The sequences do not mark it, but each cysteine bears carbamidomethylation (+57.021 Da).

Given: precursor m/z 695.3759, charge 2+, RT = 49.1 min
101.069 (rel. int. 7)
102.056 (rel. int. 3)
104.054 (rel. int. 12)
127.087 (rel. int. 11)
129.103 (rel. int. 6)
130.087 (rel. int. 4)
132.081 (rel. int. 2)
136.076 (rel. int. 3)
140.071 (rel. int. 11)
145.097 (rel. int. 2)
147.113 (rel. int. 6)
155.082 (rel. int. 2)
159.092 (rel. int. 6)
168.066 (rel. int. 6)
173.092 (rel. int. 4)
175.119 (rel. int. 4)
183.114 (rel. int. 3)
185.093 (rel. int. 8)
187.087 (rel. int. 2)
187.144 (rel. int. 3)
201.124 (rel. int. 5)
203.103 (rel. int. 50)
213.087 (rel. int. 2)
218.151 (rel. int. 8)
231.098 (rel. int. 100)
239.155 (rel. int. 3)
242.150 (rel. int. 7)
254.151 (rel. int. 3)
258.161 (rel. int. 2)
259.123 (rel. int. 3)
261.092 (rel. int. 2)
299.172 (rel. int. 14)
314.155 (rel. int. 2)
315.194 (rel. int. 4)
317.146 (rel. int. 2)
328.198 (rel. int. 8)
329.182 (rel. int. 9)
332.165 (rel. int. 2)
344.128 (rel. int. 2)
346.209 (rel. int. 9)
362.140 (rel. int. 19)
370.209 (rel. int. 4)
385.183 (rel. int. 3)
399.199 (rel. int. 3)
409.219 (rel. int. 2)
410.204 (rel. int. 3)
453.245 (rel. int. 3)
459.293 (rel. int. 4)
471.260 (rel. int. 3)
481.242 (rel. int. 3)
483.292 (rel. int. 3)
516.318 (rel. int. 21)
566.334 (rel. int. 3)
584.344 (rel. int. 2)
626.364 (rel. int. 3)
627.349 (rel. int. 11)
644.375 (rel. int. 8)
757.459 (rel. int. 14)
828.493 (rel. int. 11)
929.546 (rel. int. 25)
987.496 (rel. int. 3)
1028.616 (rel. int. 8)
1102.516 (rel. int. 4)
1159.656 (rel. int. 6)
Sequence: TEMVTALQGLQAK
Confidence in the match: 99%
Elemental formula: C59H104N16O20S | Calculated mass: 1388.7334 Da | Explained intensity: 77% | Bonds covered: 11 of 12 | Neutral mass: 1388.737 Da | Stretches of unproven order: T1-E2
Matched peaks: imm E = 102.056, imm M = 104.054, y1-H2O = 129.103, y1-NH3 = 130.087, int(TA-CO) = 145.097, y1 = 147.113, int(TA-H2O) = 155.082, int(TA) = 173.092, y2-NH3 = 201.124, a2 = 203.103, b2-H2O = 213.087, y2 = 218.151, b2 = 231.098, int(LQ) = 242.150, int(EM) = 261.092, int(LQG) = 299.172, int(MVT-H2O) = 314.155, y3-H2O = 328.198, y3-NH3 = 329.182, int(MVT) = 332.165, b3-H2O = 344.128, y3 = 346.209, b3 = 362.140, int(ALQG) = 370.209, y4 = 459.293, y5 = 516.318, y6-NH3 = 627.349, y6 = 644.375, y7 = 757.459, y8 = 828.493, y9 = 929.546, y10 = 1028.616, y11 = 1159.656

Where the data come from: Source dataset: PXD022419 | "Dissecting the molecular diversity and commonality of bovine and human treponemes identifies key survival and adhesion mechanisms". The sample: material: cell pellet. Enzyme used for proteolysis: trypsin. Acquired on Q Exactive.